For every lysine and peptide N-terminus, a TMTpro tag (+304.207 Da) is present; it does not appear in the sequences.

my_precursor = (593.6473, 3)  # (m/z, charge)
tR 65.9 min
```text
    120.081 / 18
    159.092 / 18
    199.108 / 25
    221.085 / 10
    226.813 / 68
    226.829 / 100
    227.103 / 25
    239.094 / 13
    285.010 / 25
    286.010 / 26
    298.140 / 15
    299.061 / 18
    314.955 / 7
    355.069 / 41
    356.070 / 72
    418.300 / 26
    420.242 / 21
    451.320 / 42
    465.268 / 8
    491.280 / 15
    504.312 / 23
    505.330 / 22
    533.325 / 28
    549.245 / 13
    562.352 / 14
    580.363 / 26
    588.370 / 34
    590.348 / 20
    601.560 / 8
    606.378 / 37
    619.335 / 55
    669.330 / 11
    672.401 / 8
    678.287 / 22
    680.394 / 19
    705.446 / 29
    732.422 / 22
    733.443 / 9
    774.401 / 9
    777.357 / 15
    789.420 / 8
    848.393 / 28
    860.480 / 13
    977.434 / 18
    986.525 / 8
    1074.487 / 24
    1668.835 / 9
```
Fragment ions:
int(PEA): 298.140
b1: 418.300
b2: 505.330
y4: 549.245
b3-H2O: 588.370
b3: 606.378
y5: 678.287
b4: 705.446
y6: 777.357
y7: 848.393
y8: 977.434
y9: 1074.487
Assignment: ISTVPEAVEMQS[Formyl]R, 85%; or anything else, 15%
Modifications: formylation on S12
Formula: C69[13C]7H128N18[15N]2O26S
Theoretical neutral mass: 1777.9205 Da
Matched intensity: 25%
Bond coverage: 9 of 12
Order taken from the database: M10-R13

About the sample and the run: Enzyme: trypsin. The instrument used was Orbitrap Fusion Lumos.